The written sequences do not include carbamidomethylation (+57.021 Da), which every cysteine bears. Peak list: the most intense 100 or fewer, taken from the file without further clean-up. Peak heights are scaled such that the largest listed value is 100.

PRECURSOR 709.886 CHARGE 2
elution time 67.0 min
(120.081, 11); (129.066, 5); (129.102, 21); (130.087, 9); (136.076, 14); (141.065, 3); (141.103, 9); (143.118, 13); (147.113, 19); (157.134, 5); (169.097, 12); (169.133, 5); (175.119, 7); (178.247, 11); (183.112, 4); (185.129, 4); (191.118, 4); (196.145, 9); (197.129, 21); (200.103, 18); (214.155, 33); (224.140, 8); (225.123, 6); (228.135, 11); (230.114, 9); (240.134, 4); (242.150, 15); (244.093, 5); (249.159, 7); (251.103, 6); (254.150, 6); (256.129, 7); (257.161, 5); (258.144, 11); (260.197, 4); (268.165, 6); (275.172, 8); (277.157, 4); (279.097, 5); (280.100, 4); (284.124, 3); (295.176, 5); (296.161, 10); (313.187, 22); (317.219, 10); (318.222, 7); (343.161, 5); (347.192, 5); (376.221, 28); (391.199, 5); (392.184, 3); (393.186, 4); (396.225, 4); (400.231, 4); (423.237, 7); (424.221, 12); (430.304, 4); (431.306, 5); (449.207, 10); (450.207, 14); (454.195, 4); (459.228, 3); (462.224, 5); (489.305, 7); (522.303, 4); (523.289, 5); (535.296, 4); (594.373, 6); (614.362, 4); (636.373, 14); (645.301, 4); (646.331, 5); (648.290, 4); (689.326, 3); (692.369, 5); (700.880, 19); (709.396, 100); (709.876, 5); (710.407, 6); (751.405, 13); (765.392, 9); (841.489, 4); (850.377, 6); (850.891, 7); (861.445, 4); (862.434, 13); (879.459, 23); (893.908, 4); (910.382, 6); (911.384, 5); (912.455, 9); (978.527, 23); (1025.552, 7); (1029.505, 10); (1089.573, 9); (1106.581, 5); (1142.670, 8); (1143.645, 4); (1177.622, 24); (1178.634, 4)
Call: QLAQVQDFITQK
Match confidence: 0.99
Formula: C63H103N17O20; Matched intensity: 50%; Cleavages seen: 10 of 11; Order taken from the database: Q1-L2
Fragment annotation: y1 (147.113), y2 (275.172), y3 (376.221), y4 (489.305), y5 (636.373), y6 (751.405), y7 (879.459), y8 (978.527), y9 (1106.581), y10 (1177.622), b2 (242.150), b3 (313.187), y1-18 (129.102), y1-17 (130.087), y2-18 (257.161), y2-17 (258.144), y7-18 (861.445), y7-17 (862.434), b2-18 (224.140), b2-17 (225.123), b3-18 (295.176), b3-17 (296.161), b4-18 (423.237), b4-17 (424.221), b5-18 (522.303), b5-17 (523.289), b7-18 (765.392), b8-18 (912.455), b9-18 (1025.552), a2 (214.155), p-18^2 (700.880), int. LA-28 (157.134), int. LA (185.129), int. AQ (200.103), int. QV (228.135), int. TQ (230.114), int. QD (244.093), int. VQD (343.161), immonium F (120.081), y10 M+1 (1178.634)

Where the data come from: Organism: Moorella thermoacetica ATCC 39073. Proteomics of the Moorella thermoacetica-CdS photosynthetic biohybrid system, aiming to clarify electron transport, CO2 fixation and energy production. The sample: strain: ATCC 39073. The digesting enzyme was trypsin. The spectra come from Orbitrap Fusion Lumos, and fragmentation was by HCD.